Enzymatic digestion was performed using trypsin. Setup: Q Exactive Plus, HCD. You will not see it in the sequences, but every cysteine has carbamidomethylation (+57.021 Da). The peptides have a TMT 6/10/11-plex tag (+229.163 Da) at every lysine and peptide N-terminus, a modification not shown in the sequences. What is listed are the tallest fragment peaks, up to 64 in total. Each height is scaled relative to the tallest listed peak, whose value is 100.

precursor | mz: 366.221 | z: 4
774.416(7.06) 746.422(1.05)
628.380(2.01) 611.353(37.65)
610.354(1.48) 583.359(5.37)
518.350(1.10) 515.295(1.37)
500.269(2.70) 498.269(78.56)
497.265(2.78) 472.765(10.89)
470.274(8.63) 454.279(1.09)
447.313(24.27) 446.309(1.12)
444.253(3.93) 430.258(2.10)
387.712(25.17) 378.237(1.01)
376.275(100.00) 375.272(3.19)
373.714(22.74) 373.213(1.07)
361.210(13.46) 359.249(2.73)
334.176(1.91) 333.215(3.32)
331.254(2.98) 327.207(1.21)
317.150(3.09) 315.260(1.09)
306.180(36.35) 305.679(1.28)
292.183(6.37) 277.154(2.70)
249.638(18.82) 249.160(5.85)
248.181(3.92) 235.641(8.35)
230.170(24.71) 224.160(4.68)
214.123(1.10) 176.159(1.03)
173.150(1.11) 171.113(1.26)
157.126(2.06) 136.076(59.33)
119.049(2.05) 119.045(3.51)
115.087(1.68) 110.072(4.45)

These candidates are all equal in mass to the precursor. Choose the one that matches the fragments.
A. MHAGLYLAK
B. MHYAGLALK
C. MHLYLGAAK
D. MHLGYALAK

Option C: MHLYLGAAK.

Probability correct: 0.99
What each peak is: imm. H = 110.07; imm. Y = 136.08; internal LG = 171.11; y2^2+ = 224.16; whole tag = 230.17; internal LY-CO = 249.16; b2^2+ = 249.64; internal LY = 277.15; b3^2+ = 306.18; a1 = 333.22; internal YLG = 334.18; y1-NH3 = 359.25; b1 = 361.21; y1 = 376.28; b4^2+ = 387.71; b5^2+ = 444.25; y2 = 447.31; a2 = 470.27; b6^2+ = 472.77; b2 = 498.27; y3 = 518.35; a3 = 583.36; b3 = 611.35; a4 = 746.42; b4 = 774.42